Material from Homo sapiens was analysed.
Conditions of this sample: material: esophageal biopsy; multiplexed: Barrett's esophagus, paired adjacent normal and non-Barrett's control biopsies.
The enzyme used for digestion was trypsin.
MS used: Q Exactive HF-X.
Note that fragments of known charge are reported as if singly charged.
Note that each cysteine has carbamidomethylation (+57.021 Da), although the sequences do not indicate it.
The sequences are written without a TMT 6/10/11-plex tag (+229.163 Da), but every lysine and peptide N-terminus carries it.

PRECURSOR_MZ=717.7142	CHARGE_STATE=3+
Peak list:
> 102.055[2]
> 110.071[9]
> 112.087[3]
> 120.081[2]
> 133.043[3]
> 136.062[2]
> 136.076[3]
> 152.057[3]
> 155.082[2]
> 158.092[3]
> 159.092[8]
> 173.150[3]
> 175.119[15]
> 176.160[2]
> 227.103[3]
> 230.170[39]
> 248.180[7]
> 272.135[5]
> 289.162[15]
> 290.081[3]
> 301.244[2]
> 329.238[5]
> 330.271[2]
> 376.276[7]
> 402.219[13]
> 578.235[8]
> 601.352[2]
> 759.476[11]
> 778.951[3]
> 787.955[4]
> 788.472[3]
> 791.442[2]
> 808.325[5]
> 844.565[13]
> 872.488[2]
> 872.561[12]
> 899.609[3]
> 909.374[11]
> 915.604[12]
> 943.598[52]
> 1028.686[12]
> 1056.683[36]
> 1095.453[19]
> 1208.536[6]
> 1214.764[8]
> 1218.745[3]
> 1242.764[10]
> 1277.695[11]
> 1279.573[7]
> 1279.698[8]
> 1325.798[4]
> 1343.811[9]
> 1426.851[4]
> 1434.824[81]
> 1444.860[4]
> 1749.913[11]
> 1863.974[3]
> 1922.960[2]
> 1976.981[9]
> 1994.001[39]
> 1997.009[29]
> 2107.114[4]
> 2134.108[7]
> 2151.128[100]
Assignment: GDKIAIWTTECENR
Assignment confidence: 0.99
Modifications: only the fixed ones
Formula: C87[13C]8H153N23[15N]2O29S
Theoretical neutral mass: 2150.1196 Da
Backbone bonds with an ion: 11 of 13
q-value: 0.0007
Protein match: Eukaryotic translation initiation factor 4E (EIF4E, P06730)
Measured neutral mass: 2150.121 Da
Residues whose order the peaks leave open: G1-D2, C11-E12
Ions assigned:
102.055  imm(E)
112.087  imm(R-NH3)
133.043  imm(C(cam))
158.092  y1-NH3
159.092  imm(W)
175.119  y1
230.170  whole tag
272.135  y2-NH3
289.162  y2
402.219  b2
578.235  y4
759.476  b3
808.325  y6
844.565  a4
872.561  b4
909.374  y7
915.604  a5
943.598  b5
1028.686  a6
1056.683  b6
1095.453  y8
1208.536  y9
1214.764  a7
1242.764  b7
1279.573  y10
1325.798  b8-H2O
1343.811  b8
1426.851  b9-H2O
1444.860  b9
1749.913  y12
2151.128  precursor